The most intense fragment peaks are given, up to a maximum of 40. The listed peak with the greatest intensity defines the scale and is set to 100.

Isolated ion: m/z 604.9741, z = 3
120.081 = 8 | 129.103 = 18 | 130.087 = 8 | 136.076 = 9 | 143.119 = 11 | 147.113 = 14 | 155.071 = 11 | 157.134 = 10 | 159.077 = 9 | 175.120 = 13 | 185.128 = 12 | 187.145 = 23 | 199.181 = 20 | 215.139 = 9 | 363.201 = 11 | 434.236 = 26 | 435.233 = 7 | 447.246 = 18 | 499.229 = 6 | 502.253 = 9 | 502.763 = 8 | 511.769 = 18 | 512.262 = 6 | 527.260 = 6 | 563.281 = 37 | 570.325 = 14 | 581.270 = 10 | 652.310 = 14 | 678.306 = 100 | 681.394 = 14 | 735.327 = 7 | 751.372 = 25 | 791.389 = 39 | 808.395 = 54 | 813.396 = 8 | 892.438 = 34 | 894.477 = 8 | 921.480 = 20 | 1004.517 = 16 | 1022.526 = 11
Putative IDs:
* (+57.02)-TDIHGAVGITLDEATSR | 45%
* TDIH(+57.02)GAVGITLDEATSR | 30%
Ions assigned, taking the likeliest candidate: 159.077 b1 | 175.120 y1 | 187.145 internal IT-CO | 215.139 internal IT | 363.201 y3 | 434.236 y4 | 502.763 b10-H2O++ | 511.769 b10++ | 563.281 y5 | 581.270 b5 | 652.310 b6 | 678.306 y6 | 751.372 b7 | 791.389 y7 | 808.395 b8 | 892.438 y8 | 921.480 b9 | 1004.517 b10-H2O | 1022.526 b10

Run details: Digestion of the proteins employed trypsin. Measured on LTQ Orbitrap Elite (HCD).